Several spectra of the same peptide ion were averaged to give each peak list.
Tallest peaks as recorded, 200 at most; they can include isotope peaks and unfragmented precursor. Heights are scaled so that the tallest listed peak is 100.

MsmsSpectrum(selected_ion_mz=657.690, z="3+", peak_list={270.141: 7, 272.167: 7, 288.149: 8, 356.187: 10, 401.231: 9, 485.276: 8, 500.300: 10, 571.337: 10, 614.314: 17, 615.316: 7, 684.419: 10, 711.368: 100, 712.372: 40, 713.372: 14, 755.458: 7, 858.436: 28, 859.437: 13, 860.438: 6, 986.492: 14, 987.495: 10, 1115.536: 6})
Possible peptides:
- SSLIVALATEQFPENVPR, 0.99
Mods: none
Explained intensity: 100%
Order not fixed by the main ion series: S1-L3, N15-V16, P17-R18
Fragment annotation: y_2 272.17; y_4 485.28; y_5 614.31; y_6 711.37; y_6++ 356.19; y_7 858.44; y_8 986.49; y_9 1115.54; b_3 288.15; b_4 401.23; b_5 500.30; b_6 571.34; b_7 684.42; b_8 755.46; b_3-H2O 270.14; y_5 isotope 615.32; y_6 isotope 712.37; y_6 2nd isotope 713.37; y_7 isotope 859.44; y_7 2nd isotope 860.44; y_8 isotope 987.50

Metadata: Sample species: Zea mays. Fragmentation technique: CID.